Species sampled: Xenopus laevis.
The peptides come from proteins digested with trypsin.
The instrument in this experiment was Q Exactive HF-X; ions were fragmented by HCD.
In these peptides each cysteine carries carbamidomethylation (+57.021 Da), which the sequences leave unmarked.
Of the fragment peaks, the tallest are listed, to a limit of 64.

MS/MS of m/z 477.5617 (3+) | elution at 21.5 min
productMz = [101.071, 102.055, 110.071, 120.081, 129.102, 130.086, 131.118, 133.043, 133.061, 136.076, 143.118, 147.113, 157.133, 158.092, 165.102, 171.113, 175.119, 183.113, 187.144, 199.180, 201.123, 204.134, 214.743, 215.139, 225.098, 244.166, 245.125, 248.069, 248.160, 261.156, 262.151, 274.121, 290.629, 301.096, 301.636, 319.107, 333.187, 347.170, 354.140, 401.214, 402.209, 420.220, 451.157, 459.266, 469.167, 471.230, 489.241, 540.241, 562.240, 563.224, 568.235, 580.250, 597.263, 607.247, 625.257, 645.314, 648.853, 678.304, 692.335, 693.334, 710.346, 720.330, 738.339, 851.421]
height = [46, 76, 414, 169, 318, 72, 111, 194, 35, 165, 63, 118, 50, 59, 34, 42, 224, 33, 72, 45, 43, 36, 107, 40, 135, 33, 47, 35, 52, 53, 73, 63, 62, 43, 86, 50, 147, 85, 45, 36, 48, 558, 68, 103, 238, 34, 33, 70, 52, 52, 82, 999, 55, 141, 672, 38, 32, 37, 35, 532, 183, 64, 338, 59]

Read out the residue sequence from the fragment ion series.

Precursor m/z = 477.5617, charge = 3+, neutral mass = 1429.663 Da.

y ladder, starting at 19.018 for water plus a proton, read from the C-terminus:
y1 175.119: +156.101 = R
y2 262.151: +87.032 = S
y3 333.187: +71.036 = A
y4 420.220: +87.033 = S
y5 580.250: +160.030 = C(+57.02)
y6 693.334: +113.084 = L/I
What remains between the final y ion and the whole peptide (MH+)? 737.34 = a gap, left open

b ladder from the N-terminus, baseline proton = 1.007:
b2 225.098: +224.091 = possibly H + S (order not shown)
b3 354.140: +129.042 = E
b4 469.167: +115.027 = D
b5 568.235: +99.068 = V
b6 625.257: +57.022 = G
b7 738.339: +113.082 = L/I
b8 851.421: +113.082 = L/I

Combined: {224.091}EDVGLLCSASR. These steps give only the mass of each gap. Read L as L or I.

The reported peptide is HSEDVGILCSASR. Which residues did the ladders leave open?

- HS: calculated 224.091, observed 224.091
Total: 1429.662 Da calculated, 1429.663 Da from the precursor.

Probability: 0.99
Annotation:
175.119	y1
262.151	y2
333.187	y3
420.220	y4
580.250	y5
290.629	y5++
693.334	y6
347.170	y6++
225.098	b2
354.140	b3
469.167	b4
568.235	b5
625.257	b6
738.339	b7
851.421	b8
158.092	y1-NH3
245.125	y2-NH3
402.209	y4-H2O
562.240	y5-H2O
563.224	y5-NH3
451.157	b4-H2O
607.247	b6-H2O
720.330	b7-H2O
540.241	a5
597.263	a6
710.346	a7
143.118	GI-CO internal
171.113	GI internal
248.069	CS internal
274.121	LC internal
301.096	CSA-H2O internal
319.107	CSA internal
102.055	imm E
110.071	imm H
133.043	imm C(cam)